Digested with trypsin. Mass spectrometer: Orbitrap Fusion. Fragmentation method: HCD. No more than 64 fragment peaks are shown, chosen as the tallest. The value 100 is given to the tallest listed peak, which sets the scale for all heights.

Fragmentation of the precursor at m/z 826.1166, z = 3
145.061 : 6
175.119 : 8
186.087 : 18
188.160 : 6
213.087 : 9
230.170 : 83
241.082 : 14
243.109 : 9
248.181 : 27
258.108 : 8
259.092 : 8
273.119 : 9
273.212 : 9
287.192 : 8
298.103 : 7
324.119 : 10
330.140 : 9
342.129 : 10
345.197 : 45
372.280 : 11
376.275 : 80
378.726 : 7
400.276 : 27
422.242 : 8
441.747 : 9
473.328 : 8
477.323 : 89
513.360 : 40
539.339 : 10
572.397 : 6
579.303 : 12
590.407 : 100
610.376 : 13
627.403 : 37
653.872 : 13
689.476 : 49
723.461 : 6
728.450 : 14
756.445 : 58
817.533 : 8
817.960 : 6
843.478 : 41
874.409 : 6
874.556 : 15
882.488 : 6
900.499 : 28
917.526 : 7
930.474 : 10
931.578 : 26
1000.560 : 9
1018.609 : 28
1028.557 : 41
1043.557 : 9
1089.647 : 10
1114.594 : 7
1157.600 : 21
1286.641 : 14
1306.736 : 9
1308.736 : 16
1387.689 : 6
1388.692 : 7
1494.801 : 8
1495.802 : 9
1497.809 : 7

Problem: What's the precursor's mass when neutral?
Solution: 2475.328 Da. Working: subtract the proton mass 1.00728 from the m/z, then multiply by 3.

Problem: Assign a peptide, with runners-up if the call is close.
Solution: [TMT6plex]-GILNESGQEETASGGQVLTK[TMT6plex] [0.99]

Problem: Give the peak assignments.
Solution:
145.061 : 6 int(SG)
175.119 : 8 ?
186.087 : 18 int(GQ)
188.160 : 6 ?
213.087 : 9 ?
230.170 : 83 intact tag
241.082 : 14 int(EE-H2O)
243.109 : 9 int(GGQ)
248.181 : 27 ?
258.108 : 8 int(QE)
259.092 : 8 int(EE)
273.119 : 9 int(SGQ)
273.212 : 9 ?
287.192 : 8 b1
298.103 : 7 ?
324.119 : 10 ?
330.140 : 9 int(SGGQ)
342.129 : 10 ?
345.197 : 45 ?
372.280 : 11 a2
376.275 : 80 y1
378.726 : 7 ?
400.276 : 27 b2
422.242 : 8 ?
441.747 : 9 ?
473.328 : 8 ?
477.323 : 89 y2
513.360 : 40 b3
539.339 : 10 ?
572.397 : 6 y3-H2O
579.303 : 12 ?
590.407 : 100 y3
610.376 : 13 b4-NH3
627.403 : 37 b4
653.872 : 13 ?
689.476 : 49 y4
723.461 : 6 ?
728.450 : 14 a5
756.445 : 58 b5
817.533 : 8 y5
817.960 : 6 ?
843.478 : 41 b6
874.409 : 6 ?
874.556 : 15 y6
882.488 : 6 b7-H2O
900.499 : 28 b7
917.526 : 7 ?
930.474 : 10 ?
931.578 : 26 y7
1000.560 : 9 a8
1018.609 : 28 y8
1028.557 : 41 b8
1043.557 : 9 ?
1089.647 : 10 y9
1114.594 : 7 ?
1157.600 : 21 b9
1286.641 : 14 b10
1306.736 : 9 ?
1308.736 : 16 ?
1387.689 : 6 b11
1388.692 : 7 b11+i
1494.801 : 8 ?
1495.802 : 9 ?
1497.809 : 7 ?
Apparently also in the isolation window: [TMT6plex]-DAAENSLIAYK[TMT6plex]/2 at m/z 826.97, with y2 539.339, y4 723.461, b7 930.474, b8 1043.557, b9 1114.594, y10 1308.736